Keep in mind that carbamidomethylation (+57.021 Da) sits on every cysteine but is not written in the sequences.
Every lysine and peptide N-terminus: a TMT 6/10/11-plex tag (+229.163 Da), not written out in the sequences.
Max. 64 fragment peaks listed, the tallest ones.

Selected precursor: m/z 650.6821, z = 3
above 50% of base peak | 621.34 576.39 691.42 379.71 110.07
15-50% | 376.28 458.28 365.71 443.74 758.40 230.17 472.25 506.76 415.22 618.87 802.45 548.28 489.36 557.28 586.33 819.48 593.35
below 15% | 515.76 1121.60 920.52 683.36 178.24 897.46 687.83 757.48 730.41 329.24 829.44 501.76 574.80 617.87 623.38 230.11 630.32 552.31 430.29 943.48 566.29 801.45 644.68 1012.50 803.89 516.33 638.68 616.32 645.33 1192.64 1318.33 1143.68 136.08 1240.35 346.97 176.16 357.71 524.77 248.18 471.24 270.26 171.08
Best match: VEYHAGGSTQN(+0.98)SIK, 0.99
Bond coverage: 13 of 13 | From protein: Adenosine kinase (ADK, A0ABI8A0C3) | Location: 104-117 | Species: Felis catus | Observed mass: 1949.024 Da | Order not shown by the fragments: none
Assigned peaks: y1 at 376.28; y2 at 489.36; y3 at 576.39; y4 at 691.42; y5 at 819.48; y6 at 920.52; y9 at 1121.60; y10 at 1192.64; b1 at 329.24; b2 at 458.28; b3 at 621.34; b4 at 758.40; b4^2 at 379.71; b5 at 829.44; b5^2 at 415.22; b6^2 at 443.74; b7 at 943.48; b7^2 at 472.25; b8^2 at 515.76; b9^2 at 566.29; b10^2 at 630.32; b11^2 at 687.83; y5-NH3 at 802.45; b8-H2O at 1012.50; b8-H2O^2 at 506.76; b9-H2O^2 at 557.28; a2 at 430.29; a3 at 593.35; a4 at 730.41; a5 at 801.45; p-H2O^3 at 644.68; int TQ at 230.11; imm(H) at 110.07; imm(Y) at 136.08; cleaved tag at 230.17

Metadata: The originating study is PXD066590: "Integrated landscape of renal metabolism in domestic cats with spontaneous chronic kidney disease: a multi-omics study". The analysed material came from Felis catus. Sample details: material: kidney medulla. The digestion used trypsin. The experiment used Orbitrap Fusion Lumos as its mass spectrometer.